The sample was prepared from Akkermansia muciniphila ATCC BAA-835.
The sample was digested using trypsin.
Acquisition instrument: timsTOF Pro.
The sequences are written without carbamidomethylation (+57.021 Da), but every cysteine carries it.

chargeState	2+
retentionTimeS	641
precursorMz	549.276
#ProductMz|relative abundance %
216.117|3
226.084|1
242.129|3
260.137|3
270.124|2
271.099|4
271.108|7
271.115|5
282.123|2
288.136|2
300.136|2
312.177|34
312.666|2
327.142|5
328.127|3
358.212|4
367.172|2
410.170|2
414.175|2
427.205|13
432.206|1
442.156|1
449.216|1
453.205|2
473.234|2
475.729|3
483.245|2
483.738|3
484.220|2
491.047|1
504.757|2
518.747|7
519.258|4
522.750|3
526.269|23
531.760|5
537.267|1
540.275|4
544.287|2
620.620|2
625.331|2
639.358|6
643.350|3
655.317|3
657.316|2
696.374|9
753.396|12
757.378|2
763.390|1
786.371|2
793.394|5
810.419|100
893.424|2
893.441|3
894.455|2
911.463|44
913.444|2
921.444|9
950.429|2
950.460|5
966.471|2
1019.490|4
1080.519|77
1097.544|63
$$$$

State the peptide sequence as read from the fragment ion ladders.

Precursor (2+) at m/z 549.276: neutral mass 1096.537 Da.

y series, read from the C-terminus, beginning at water plus a proton (19.018):
y2 312.177: +293.159 = perhaps H + R (order unknown)
y3 427.205: +115.028 = D
y4 526.269: +99.064 = V
y5 639.358: +113.089 = L/I
y6 696.374: +57.016 = G
y7 753.396: +57.022 = G
y8 810.419: +57.023 = G
y9 911.463: +101.044 = T
Step from the last y ion to MH+: 186.08 = W

Stepping through the b ions from the N-terminus, beginning from a proton (1.007):
b2 288.136: +287.129 = perhaps M + R, or T + W (order unknown)
b(n) 786.371: +498.235 = an unresolved gap
Spacing between the final b ion and MH+ minus water: 293.16 = perhaps H + R (order unknown)

Reading, N- to C-terminus: WTGGGLVD<gap 293.159> (unresolved stretches are given as masses). Mass does not tell L from I, so L stands for either.

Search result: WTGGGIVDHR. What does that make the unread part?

HR weighs 293.160, for the gap of 293.159.
Calculated mass 1096.541 Da; observed 1096.537 Da.

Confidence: 99%
Fragment assignments: 260.137 = a2, 270.124 = b2-H2O, 288.136 = b2, 312.177 = y2, 327.142 = b3-H2O, 410.170 = y3-NH3, 427.205 = y3, 526.269 = y4, 540.275 = p-H2O²⁺, 639.358 = y5, 696.374 = y6, 753.396 = y7, 786.371 = b8, 793.394 = y8-NH3, 810.419 = y8, 893.441 = y9-H2O, 894.455 = y9-NH3, 911.463 = y9, 1097.544 = p